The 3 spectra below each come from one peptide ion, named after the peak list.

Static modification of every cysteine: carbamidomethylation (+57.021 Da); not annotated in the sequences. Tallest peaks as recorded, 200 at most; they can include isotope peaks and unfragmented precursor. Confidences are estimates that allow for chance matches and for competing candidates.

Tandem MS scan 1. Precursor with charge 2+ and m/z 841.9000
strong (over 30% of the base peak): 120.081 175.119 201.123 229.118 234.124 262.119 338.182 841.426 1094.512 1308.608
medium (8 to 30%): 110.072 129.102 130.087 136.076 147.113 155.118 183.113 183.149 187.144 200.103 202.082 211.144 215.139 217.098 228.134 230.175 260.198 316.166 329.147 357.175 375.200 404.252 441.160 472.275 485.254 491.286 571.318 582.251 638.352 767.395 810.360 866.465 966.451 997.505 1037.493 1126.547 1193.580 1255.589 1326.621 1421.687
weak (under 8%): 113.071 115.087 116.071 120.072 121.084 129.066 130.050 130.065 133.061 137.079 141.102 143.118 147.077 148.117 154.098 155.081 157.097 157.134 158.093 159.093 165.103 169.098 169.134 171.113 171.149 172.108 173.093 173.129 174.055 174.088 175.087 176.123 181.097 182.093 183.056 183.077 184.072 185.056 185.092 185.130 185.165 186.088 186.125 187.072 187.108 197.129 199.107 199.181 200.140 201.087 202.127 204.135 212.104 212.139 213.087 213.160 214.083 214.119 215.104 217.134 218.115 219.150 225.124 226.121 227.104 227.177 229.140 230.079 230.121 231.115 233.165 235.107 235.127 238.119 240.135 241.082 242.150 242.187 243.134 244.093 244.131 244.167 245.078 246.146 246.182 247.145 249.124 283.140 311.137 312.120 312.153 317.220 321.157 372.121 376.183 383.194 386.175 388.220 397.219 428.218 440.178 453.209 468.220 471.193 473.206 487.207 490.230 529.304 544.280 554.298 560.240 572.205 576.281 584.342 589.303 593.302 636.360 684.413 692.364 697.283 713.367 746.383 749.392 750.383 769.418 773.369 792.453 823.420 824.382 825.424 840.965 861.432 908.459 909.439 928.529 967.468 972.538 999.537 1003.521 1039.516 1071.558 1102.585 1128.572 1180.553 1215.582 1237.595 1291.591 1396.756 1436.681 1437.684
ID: N(+0.98)IQAEEMVEFSSGLK
Confidence in the match: 0.98
Monoisotopic mass: 1681.7869 Da
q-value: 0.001
Stretches of unproven order: N1-I2
Fragment ions:
120.081: imm F
121.084: imm F iso1
129.102: y1-H2O
130.087: y1-NH3
147.113: y1
148.117: y1 iso1
201.123: a2
202.127: a2 iso1
229.118: b2
230.121: b2 iso1
242.187: y2-H2O
260.198: y2
311.137: int. QAE-H2O
317.220: y3
329.147: int. QAE
357.175: b3
375.200: y7-H2O++
404.252: y4
428.218: b4
491.286: y5
638.352: y6
749.392: y7-H2O
767.395: y7
866.465: y8
997.505: y9
1126.547: y10
1237.595: y11-H2O
1255.589: y11
1308.608: y12-H2O
1326.621: y12
1436.681: y13-H2O
1437.684: y13-H2O iso1

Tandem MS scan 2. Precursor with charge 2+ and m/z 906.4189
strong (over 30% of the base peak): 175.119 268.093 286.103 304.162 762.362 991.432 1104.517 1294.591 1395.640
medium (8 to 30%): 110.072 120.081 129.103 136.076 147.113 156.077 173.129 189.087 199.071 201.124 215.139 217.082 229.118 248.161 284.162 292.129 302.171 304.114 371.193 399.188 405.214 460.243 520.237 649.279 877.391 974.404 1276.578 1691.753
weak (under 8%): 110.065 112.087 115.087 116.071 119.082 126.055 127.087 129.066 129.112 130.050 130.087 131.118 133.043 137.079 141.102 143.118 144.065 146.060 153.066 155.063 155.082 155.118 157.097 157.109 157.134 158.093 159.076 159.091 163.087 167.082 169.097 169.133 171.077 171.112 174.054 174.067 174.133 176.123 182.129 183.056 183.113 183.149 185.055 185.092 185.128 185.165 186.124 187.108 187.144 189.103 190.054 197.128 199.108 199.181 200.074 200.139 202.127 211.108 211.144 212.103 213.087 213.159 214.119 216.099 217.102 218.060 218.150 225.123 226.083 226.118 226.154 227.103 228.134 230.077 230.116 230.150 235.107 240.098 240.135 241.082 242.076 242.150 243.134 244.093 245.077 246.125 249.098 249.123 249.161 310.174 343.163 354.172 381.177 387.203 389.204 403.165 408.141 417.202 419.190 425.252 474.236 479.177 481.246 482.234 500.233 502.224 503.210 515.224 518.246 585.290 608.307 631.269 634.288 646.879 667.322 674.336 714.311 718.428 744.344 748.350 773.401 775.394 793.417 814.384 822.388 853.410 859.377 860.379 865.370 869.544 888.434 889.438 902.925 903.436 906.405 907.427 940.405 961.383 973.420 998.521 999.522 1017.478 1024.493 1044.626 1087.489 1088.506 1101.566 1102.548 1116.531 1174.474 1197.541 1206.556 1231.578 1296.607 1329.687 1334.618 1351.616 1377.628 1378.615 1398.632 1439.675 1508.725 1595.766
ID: DTSITW(+3.99)LNDLETDER
Confidence in the match: 0.90
Monoisotopic mass: 1810.8221 Da
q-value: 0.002
Protein match: UDP-glucose:glycoprotein glucosyltransferase (LOC118262403, A0A9R0CUB4)
Position in protein: 462-476
Stretches of unproven order: D1-T2
Fragment ions:
112.087: imm R-NH3
129.112: imm R
157.109: y1-H2O
158.093: y1-NH3
159.091: imm W
173.129: int. SI-CO
174.133: int. SI-CO iso1
175.119: y1
176.123: y1 iso1
183.113: int. SI-H2O
187.144: int. IT-CO
189.087: a2
197.128: int. IT-H2O
199.071: b2-H2O
200.074: b2-H2O iso1
200.139: int. LN-CO
201.124: int. SI
202.127: int. SI iso1
215.139: int. IT
217.082: b2
225.123: int. LE-H2O
228.134: int. LN
229.118: int. DL
230.077: int. ND
243.134: int. LE
245.077: int. DE
284.162: int. TSI-H2O
286.103: b3-H2O
292.129: int. TW(+3.99)
302.171: int. TSI
304.114: b3
304.162: y2
343.163: int. LND
387.203: int. ITW(+3.99)-H2O
389.204: a4
399.188: b4-H2O
405.214: int. ITW(+3.99)
417.202: b4
419.190: y3
500.233: b5-H2O
502.224: y4-H2O
503.210: y4-NH3
518.246: b5
520.237: y4
631.269: y5-H2O
649.279: y5
762.362: y6
859.377: y7-H2O
877.391: y7
973.420: y8-H2O
974.404: y8-NH3
991.432: y8
1087.489: y9-NH3
1104.517: y9
1276.578: y10-H2O
1294.591: y10
1377.628: y11-H2O
1378.615: y11-NH3
1395.640: y11
1508.725: y12
1595.766: y13

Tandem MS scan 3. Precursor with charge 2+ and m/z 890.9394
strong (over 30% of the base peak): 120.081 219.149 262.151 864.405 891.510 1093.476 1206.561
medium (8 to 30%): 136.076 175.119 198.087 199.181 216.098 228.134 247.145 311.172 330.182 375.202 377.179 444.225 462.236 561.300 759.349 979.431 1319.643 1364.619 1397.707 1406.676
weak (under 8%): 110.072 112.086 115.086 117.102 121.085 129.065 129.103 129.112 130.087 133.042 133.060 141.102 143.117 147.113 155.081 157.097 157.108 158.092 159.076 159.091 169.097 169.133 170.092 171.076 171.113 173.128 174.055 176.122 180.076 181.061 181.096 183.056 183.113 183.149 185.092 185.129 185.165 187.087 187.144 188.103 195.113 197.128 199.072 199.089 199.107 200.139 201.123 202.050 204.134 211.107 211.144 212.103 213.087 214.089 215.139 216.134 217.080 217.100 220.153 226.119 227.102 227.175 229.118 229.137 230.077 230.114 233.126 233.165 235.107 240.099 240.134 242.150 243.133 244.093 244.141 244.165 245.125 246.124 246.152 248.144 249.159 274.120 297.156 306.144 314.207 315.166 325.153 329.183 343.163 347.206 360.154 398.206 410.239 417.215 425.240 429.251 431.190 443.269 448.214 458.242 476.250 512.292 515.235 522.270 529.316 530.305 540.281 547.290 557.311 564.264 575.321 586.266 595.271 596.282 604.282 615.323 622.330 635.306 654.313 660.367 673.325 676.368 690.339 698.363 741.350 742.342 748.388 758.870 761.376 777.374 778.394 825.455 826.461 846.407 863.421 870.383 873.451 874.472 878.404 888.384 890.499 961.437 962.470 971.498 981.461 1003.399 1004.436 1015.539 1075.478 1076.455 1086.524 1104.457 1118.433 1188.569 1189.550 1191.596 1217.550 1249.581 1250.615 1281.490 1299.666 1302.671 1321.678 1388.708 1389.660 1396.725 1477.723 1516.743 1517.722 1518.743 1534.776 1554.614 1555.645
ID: FVQSILNDSSELADSR
Confidence in the match: 0.99
Monoisotopic mass: 1779.8639 Da
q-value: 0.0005
Protein match: Condensin complex subunit 3 isoform X1 (LOC118274883, A0A9R0DT66)
Position in protein: 1225-1240
Stretches of unproven order: F1-V2
Fragment ions:
112.086: imm R-NH3
120.081: imm F
121.085: imm F iso1
129.112: imm R
157.108: y1-H2O
158.092: y1-NH3
173.128: int. SI-CO
175.119: y1
176.122: y1 iso1
183.113: int. SI-H2O
185.129: int. LA
188.103: int. QS-CO
198.087: int. QS-H2O
199.072: int. SE-H2O
199.089: int. QS-H2O iso1
199.181: int. IL-CO
200.139: int. VQ-CO
201.123: int. SI
215.139: int. EL-CO
216.098: int. QS
217.080: int. SE
217.100: int. QS iso1
219.149: a2
220.153: a2 iso1
227.175: int. IL
228.134: int. VQ
229.137: int. VQ iso1
230.077: int. ND
243.133: int. EL
244.141: y2-H2O
245.125: y2-NH3
247.145: b2
262.151: y2
297.156: int. VQS-H2O
311.172: int. QSI-H2O
314.207: int. SIL
315.166: int. VQS
329.183: int. QSI
343.163: int. LND
347.206: a3
360.154: y3-NH3
375.202: b3
377.179: y3
431.190: y4-NH3
444.225: b4-H2O
448.214: y4
462.236: b4
557.311: b5-H2O
561.300: y5
575.321: b5
595.271: y11-NH3++
690.339: y6
758.870: y14-H2O++
777.374: y7
864.405: y8
979.431: y9
1076.455: y10-NH3
1093.476: y10
1206.561: y11
1319.643: y12
1389.660: y13-NH3
1406.676: y13
1517.722: y14-NH3

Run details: The study covers Spodoptera frugiperda and Trichoplusia ni. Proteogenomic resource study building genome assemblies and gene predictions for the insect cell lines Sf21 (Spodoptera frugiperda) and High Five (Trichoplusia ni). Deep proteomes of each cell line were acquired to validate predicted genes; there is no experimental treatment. The digest was prepared with trypsin. Charge deconvolution was applied to those fragments whose charge was readable.